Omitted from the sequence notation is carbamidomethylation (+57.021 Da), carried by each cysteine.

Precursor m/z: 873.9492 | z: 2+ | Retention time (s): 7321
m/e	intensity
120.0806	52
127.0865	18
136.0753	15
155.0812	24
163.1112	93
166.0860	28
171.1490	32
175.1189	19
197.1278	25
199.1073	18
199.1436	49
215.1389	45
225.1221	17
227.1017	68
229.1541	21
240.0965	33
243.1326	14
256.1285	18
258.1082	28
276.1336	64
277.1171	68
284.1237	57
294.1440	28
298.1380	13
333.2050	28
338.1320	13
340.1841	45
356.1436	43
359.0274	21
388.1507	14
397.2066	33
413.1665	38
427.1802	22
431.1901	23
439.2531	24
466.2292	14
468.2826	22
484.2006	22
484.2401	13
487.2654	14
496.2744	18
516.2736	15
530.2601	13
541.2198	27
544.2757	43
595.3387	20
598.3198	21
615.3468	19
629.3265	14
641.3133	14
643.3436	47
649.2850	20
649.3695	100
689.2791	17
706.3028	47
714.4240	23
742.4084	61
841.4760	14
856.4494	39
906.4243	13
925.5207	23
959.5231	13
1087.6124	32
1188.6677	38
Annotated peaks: 166.0860 -> y1 | 294.1440 -> y2 | 649.2850 -> y5 | 706.3028 -> y6 | 906.4243 -> y8 | 199.1436 -> b2 | 629.3265 -> b6 | 742.4084 -> b7 | 841.4760 -> b8 | 276.1336 -> y2-H2O | 277.1171 -> y2-NH3 | 689.2791 -> y6-NH3 | 171.1490 -> a2 | 284.1237 -> internal GPE | 338.1320 -> internal PEE-H2O | 340.1841 -> internal PEL | 356.1436 -> internal PEE | 397.2066 -> internal GPEL | 413.1665 -> internal GPEE | 431.1901 -> internal FGPE | 439.2531 -> internal PELV | 484.2006 -> internal PEEQ | 120.0806 -> imm. F
Match: VVFGPELVSLGPEEQF (very high)
Precursor mass error: -2.1 ppm; Intensity explained: 42%; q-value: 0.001; Precursor neutral mass: 1745.884 Da; Stretches of unproven order: F3-E6, S9-L10, P12-E14

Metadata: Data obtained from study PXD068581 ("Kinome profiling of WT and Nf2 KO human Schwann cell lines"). Sample organism: Homo sapiens. Kinome profiling of an immortalized human Schwann cell line (02.3 2lambda) comparing a control line with three NF2 knockout clones generated by CRISPR-Cas9, to find kinases altered by NF2 loss in schwannoma models. Kinases were enriched by multiplexed inhibitor beads and measured by LC-MS/MS. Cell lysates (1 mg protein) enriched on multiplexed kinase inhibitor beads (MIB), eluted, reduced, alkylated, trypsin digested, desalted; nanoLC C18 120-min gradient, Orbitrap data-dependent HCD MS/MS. Recorded for this sample: strain: hTERT ipn02.3 2lambda Schwann cell line; material: cultured Schwann cells; genotype: NF2 knockout; clone: NF2 knockout clone 3; medium: DMEM with 10% fetal bovine serum; extract: multiplexed kinase inhibitor bead (MIB) enrichment. Proteins were proteolysed with trypsin. Fragment spectra were generated by HCD and measured on Q Exactive HF.